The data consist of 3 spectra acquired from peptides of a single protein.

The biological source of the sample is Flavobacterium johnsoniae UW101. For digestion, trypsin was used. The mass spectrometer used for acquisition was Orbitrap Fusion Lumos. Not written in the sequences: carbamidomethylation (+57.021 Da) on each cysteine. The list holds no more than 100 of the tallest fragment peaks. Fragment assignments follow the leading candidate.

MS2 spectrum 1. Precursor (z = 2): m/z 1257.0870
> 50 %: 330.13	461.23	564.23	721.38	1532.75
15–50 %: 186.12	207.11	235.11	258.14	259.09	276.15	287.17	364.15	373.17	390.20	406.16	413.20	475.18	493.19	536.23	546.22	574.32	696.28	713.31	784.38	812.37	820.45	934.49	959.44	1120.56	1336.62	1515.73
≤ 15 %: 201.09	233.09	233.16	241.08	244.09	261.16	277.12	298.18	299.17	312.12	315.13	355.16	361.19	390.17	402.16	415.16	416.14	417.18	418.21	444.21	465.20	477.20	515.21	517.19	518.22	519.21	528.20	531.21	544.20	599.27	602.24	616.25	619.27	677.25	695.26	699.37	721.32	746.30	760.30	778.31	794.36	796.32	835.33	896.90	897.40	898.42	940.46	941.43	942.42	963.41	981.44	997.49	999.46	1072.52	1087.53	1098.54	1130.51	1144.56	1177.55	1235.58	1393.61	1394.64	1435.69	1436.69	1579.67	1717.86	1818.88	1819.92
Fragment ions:
186.12,int(GK)
201.09,int(EA)
207.11,a2
233.09,int(MT)
233.16,int(FI-CO)
235.11,b2
241.08,int(EE-H2O)
244.09,int(EN)
258.14,y2-H2O
259.09,int(EE)
261.16,int(FI)
276.15,y2
277.12,int(FE)
287.17,int(TGK)
298.18,int(PVT)
299.17,int(IAN)
312.12,int(EEA-H2O)
315.13,int(ANE)
330.13,int(EEA)
361.19,int(NVF)
364.15,b3
373.17,y3-NH3
390.20,y3
406.16,int(FEE)
413.20,int(PVTD)
416.14,int(DGEN)
418.21,int(MTGK)
444.21,y4-NH3
461.23,y4
465.20,a4
475.18,b4-H2O
477.20,int(FEEA)
493.19,b4
536.23,a5
546.22,b5-H2O
564.23,b5
574.32,y5
599.27,int(PVTDGE)
677.25,b6-H2O
695.26,b6
721.38,y6
778.31,b7-H2O
796.32,b7
820.45,y7
835.33,b8-H2O
896.90,b17++
897.40,b17++ M+1
934.49,y8
963.41,b9-H2O
981.44,b9
1120.56,y10
1177.55,b11
1235.58,y11
1336.62,y12
1393.61,b13
1435.69,y13
1436.69,y13 M+1
1515.73,y14-NH3
1532.75,y14
1717.86,y16
Top hit: SFEEAMTGKPVTDGENVFIANEK
Confidence in the match: secure
Could also be: none

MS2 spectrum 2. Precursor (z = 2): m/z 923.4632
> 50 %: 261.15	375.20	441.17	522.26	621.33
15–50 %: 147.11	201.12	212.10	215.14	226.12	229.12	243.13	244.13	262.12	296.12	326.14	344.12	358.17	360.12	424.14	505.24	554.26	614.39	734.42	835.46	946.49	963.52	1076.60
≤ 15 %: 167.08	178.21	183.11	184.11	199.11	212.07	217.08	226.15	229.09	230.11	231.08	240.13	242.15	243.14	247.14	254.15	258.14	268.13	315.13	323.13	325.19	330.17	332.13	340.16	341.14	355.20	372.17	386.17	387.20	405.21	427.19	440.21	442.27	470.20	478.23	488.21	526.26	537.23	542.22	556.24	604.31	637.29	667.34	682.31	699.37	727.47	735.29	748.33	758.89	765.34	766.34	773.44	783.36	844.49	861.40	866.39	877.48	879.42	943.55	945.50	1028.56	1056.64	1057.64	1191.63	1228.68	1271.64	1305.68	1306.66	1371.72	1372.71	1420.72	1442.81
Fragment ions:
147.11,y1
201.12,a2
229.12,b2
243.14,y2-H2O
244.13,y2-NH3
261.15,y2
326.14,int(PNN)
330.17,b3
344.12,int(NND)
358.17,y3-NH3
375.20,y3
427.19,int(TPNN)
441.17,int(PNND)
442.27,int(QTLV)
505.24,y4-NH3
522.26,y4
554.26,int(PNNDI)
604.31,y5-NH3
621.33,y5
637.29,b6-H2O
682.31,int(PNNDIQ)
734.42,y6
758.89,y13++
835.46,y7
945.50,y8-H2O
946.49,y8-NH3
963.52,y8
1076.60,y9
1191.63,y10
1305.68,y11
1306.66,b12-H2O
Top hit: LDTPNNDIQTLVFNNK
Confidence in the match: secure
Could also be: none
Probably mixed in: IEEVGNFLVAANEALKK [z=2] - b2 243.13, b3 372.17, y7 773.44, y8 844.49, y9 943.55, y10 1056.64

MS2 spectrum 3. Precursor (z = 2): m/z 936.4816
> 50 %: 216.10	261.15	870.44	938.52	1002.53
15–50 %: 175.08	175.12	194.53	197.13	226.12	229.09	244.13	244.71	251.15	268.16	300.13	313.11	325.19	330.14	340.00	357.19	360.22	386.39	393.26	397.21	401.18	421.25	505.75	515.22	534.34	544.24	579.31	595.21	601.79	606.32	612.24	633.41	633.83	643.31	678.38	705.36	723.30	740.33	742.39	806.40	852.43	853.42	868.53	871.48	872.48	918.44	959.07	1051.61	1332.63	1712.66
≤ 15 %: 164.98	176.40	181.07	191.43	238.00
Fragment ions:
216.10,b2
244.13,y2-NH3
261.15,y2
268.16,int(PVA)
300.13,int(NNA)
313.11,b3-NH3
330.14,b3
357.19,int(NNK)
360.22,y3
397.21,int(PVAE)
401.18,b4
515.22,b5
544.24,int(PVAEM(+15.99))
606.32,y5
612.24,b6-NH3
633.83,b12++
643.31,int(PVAEM(+15.99)V)
740.33,b7-NH3
806.40,y7
852.43,b8-H2O
853.42,b8-NH3
870.44,b8
938.52,y9-CH4SO
1002.53,y9
1051.61,y10-CH4SO
Top hit: TNNANNKLPVAEM(+15.99)VVNK
Confidence in the match: secure
Could also be: none

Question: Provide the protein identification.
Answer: Pyrrolo-quinoline quinone (Fjoh_1817, A5FIX4).

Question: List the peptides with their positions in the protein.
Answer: TNNANNKLPVAEMVVNK (26-42), LDTPNNDIQTLVFNNK (176-191), SFEEAMTGKPVTDGENVFIANEK (215-237).

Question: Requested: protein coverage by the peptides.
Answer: 56 of 400 residues covered (14%).